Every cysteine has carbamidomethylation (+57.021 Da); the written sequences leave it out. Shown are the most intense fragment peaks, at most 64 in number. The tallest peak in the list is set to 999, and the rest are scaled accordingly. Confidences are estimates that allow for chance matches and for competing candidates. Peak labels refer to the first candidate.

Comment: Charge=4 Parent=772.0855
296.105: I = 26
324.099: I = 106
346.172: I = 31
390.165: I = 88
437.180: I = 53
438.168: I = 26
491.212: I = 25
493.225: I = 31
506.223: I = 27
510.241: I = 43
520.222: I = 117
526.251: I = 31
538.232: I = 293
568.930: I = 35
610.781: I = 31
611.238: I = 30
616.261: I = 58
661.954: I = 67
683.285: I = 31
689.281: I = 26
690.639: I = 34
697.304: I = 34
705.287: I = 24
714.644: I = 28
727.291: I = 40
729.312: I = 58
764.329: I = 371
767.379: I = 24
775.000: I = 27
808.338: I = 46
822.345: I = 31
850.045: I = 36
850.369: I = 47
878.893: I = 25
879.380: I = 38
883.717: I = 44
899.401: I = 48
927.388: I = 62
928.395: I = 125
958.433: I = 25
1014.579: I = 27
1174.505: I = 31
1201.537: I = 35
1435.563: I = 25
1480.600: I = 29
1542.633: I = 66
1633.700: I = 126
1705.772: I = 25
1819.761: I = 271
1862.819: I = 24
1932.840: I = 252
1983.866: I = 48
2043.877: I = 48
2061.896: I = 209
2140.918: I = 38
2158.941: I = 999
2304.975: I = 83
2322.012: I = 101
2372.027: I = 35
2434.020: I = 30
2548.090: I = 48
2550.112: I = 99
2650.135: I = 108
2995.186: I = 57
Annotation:
* 296.105 = a(2)
* 324.099 = b(2)
* 390.165 = internal PEY
* 437.180 = b(3)
* 491.212 = internal TPEY
* 510.241 = a(4)
* 520.222 = b(4)-18
* 526.251 = internal PELGE
* 538.232 = b(4)
* 616.261 = internal PEYPE
* 764.329 = b(6)
* 808.338 = y(14)-18^2
* 850.045 = y(22)^3
* 879.380 = b(15)^2
* 883.717 = y(23)^3
* 899.401 = a(7)
* 927.388 = b(7)
* 1633.700 = y(14)
* 1819.761 = y(16)
* 1932.840 = y(17)
* 2043.877 = y(18)-18
* 2061.896 = y(18)
* 2140.918 = y(19)-18
* 2158.941 = y(19)
* 2304.975 = y(20)-17
* 2322.012 = y(20)
* 2434.020 = y(21)-17
* 2548.090 = y(22)
First choice: YCLTPEYPELGEPAHNHHAHN[+0.9840]YYNSA, 30%; else YCLTPEYPELGEPAHNHHAHNYYN[+0.9840]SA, 25%; else YCLTPEYPELGEPAHN[+0.9840]HHAHNYYNSA, 25%
The doubt is over which residue is modified.
Neutral mass: 3084.313 Da

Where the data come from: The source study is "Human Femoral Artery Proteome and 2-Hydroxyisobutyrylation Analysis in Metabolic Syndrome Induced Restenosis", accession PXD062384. The biological material was derived from Homo sapiens. Digestion protease: trypsin. Which instrument? timsTOF Pro. The software merged each recognised isotope cluster into one peak at charge 1.